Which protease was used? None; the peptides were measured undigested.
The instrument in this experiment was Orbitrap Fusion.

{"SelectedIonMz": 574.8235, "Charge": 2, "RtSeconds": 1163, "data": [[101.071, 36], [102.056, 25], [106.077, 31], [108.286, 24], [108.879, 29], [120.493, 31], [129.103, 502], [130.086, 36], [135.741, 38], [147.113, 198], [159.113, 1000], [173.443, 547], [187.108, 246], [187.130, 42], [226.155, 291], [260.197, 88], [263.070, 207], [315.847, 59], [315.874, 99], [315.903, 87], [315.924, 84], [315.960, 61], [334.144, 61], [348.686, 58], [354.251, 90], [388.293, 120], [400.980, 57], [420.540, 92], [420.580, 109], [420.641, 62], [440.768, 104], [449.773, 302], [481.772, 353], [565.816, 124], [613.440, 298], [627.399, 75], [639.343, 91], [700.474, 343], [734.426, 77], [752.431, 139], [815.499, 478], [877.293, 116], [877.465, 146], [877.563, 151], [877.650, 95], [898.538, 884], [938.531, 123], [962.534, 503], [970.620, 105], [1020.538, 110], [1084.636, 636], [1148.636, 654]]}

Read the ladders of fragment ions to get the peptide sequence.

The precursor ion at m/z 574.8235 carries charge 2+, so its neutral mass is 1147.632 Da.

y series, C-terminal end first, starting from the mass of water plus a proton (19.018):
y1 147.113: +128.095 = K
y2 260.197: +113.084 = L/I
y3 388.293: +128.096 = K
y5 613.440: +225.147 = possibly K + P (order not shown)
y6 700.474: +87.034 = S
y7 815.499: +115.025 = D
y8 962.534: +147.035 = M(+15.99)
The whole peptide (MH+) lies 186.11 above the last y ion, matching possibly S + V (order not shown)

b series | from N-terminus | start H+ (1.007):
b2 187.108: +186.101 = possibly S + V (order not shown)
b3 334.144: +147.036 = M(+15.99)

From these steps alone: <186.101>M[+15.9949]DS<225.147>KLK. I and L are not distinguished.

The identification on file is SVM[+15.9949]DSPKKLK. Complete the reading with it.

The gap of 186.101 is SV, calculated 186.100.
The gap of 225.147 is PK, calculated 225.148.
The whole peptide comes to 1147.627 Da, against 1147.632 measured.

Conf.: almost certain
Marked peaks: 129.103 = y1-H2O; 130.086 = y1-NH3; 147.113 = y1; 159.113 = a2; 187.108 = b2; 260.197 = y2; 334.144 = b3; 354.251 = internal-PKK; 388.293 = y3; 449.773 = y8-CH4SO²⁺; 481.772 = y8²⁺; 565.816 = p-H2O²⁺; 613.440 = y5; 700.474 = y6; 815.499 = y7; 898.538 = y8-CH4SO; 938.531 = b9-CH4SO; 962.534 = y8; 1148.636 = p